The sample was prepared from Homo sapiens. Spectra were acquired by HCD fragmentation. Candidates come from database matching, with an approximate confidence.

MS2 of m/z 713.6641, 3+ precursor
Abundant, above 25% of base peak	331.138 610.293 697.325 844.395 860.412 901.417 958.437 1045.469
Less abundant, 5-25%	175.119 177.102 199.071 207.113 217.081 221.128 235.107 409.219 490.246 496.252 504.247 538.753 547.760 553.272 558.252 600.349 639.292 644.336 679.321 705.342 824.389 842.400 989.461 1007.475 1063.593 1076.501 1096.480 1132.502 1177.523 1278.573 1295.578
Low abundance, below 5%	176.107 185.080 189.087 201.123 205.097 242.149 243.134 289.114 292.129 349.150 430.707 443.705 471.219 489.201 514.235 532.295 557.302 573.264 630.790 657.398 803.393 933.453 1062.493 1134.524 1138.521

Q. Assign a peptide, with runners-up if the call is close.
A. [Acetyl]-SSSKGSLGGGFSSGGFSGGSFSR
Conf.: 99%
Runners-up: none close

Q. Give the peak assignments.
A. y7 697.325; y6 610.293; y10 958.437; y9 901.417; y11 1045.469; b10 860.412; y8 844.395; y12 1132.502; y5 553.272; b10-H2O 842.400; y1 175.119; b12-H2O++ 538.753; b15 1295.578; b2-H2O 199.071; y3 409.219; b11 1007.475; y4 496.252; b12-H2O 1076.501; b2 217.081; internal-FS 235.107; b12++ 547.760; b11-H2O 989.461; internal-FS-CO 207.113; b15-H2O++ 639.292; b6-H2O 558.252; internal-GF-CO 177.102; b11++ 504.247; y7-H2O 679.321; b10++ 430.707; b9 803.393; internal-SL 201.123; a2 189.087; y11-H2O++ 514.235; internal-GFS 292.129; internal-SSGG 289.114; internal-GGFS 349.150; internal-GF 205.097; b5-H2O 471.219